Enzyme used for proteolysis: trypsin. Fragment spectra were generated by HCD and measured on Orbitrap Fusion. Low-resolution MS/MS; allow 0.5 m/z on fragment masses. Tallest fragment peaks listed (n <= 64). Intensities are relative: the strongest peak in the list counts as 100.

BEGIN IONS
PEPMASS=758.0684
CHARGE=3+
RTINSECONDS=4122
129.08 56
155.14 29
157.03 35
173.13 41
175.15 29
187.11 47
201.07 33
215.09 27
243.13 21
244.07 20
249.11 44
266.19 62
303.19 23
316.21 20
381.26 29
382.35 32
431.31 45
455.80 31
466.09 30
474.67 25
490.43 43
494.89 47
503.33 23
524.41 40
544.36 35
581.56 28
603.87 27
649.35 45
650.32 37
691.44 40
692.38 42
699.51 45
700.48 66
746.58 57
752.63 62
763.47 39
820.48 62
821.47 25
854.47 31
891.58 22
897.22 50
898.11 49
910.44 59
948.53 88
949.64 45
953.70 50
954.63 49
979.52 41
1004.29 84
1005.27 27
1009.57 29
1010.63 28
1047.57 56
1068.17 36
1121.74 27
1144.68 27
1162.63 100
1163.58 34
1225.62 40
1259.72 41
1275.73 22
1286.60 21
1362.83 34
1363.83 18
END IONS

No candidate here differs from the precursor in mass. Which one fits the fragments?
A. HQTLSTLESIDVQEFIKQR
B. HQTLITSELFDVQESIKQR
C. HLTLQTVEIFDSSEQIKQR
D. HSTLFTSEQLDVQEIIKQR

The peptide is HQTLSTLESIDVQEFIKQR (A).

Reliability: confident
Assigned peaks:
mz,ion
175.15,y1
249.11,b2-NH3
266.19,b2
303.19,y2
431.31,y3
455.80,b8++
474.67,y7++
524.41,y8++
544.36,y4
691.44,y5
746.58,y12++
820.48,y6
821.47,y6 M+1
897.22,y15++
910.44,b8
948.53,y7
949.64,y7 M+1
953.70,y16++
1004.29,y17++
1047.57,y8
1068.17,y18++
1162.63,y9
1163.58,y9 M+1
1225.62,b11
1275.73,y10
1362.83,y11
1363.83,y11 M+1